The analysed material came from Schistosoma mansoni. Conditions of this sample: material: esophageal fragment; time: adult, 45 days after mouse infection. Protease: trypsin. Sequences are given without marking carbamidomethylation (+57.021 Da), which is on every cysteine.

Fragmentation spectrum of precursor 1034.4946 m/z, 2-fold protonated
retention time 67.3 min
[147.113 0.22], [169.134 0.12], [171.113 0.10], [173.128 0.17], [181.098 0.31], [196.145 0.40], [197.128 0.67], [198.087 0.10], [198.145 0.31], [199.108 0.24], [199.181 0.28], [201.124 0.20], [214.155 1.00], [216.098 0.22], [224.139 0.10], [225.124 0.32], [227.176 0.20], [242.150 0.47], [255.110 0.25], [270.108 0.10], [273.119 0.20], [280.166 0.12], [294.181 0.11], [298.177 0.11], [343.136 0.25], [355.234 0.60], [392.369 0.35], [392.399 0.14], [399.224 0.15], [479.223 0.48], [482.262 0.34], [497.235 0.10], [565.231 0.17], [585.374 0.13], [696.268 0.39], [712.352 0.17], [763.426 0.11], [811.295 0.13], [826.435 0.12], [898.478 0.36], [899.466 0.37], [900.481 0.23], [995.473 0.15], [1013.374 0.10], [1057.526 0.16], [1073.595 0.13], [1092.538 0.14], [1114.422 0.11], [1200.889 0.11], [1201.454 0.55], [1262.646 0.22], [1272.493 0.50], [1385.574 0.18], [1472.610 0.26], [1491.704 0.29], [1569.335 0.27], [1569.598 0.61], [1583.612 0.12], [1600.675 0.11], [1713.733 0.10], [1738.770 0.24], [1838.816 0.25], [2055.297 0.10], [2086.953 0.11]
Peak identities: 147.113 = y1, 565.231 = y4, 696.268 = y5, 811.295 = y6, 1013.374 = y8, 1114.422 = y9, 1201.454 = y10, 1272.493 = y11, 1385.574 = y12, 1472.610 = y13, 1600.675 = y14, 227.176 = b2, 355.234 = b3, 199.181 = a2
Candidate: LIQLQSIASTAMDMCEEK
Match confidence: 99%
Modified residues: only the fixed ones
Molecular formula: C85H146N22O31S3
Calculated mass: 2066.9686 Da
Explained intensity: 24%
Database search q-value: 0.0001
Protein match: acetate--CoA ligase (G4VI74)
Protein positions: 198-215